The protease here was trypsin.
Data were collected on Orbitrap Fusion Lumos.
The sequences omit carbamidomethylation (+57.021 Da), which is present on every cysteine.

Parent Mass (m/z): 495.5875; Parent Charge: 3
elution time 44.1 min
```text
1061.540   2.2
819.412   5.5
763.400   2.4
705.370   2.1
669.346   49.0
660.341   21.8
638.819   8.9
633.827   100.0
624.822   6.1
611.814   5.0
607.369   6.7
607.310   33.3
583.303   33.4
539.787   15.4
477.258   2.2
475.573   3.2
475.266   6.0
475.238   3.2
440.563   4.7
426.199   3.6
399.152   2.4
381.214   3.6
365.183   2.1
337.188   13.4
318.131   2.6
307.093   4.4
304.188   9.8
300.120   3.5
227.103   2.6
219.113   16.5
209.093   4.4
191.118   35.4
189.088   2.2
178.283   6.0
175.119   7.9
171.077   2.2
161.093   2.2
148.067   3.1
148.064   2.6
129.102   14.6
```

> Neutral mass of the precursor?
1483.741 Da, which is the difference m/z − 1.00728 multiplied by 3.

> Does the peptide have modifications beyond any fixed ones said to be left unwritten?
No modifications to list.

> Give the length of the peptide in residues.
12 residues in total.

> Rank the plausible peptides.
{"FATSDLNELYRR": "99%"}

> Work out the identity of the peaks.
633.827: y10++; 669.346: y11++; 191.118: a2; 583.303: y9++; 660.341: y11-H2O++; 219.113: b2; 539.787: y8++; 304.188: y4++; 175.119: y1; 607.369: y4; 624.822: y10-H2O++; 161.093: TS-CO internal; 189.088: TS internal; 171.077: TS-H2O internal; 477.258: y3-NH3; 1061.540: y8-NH3

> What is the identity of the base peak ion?
It is y10++ at m/z 633.827: the last 10 residues (TSDLNELYRR), charge 2+.

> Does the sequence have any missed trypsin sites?
Missed cleavage count: 1; located after R11.

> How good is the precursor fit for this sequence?
Calc. m/z 495.5879, error -0.9 ppm.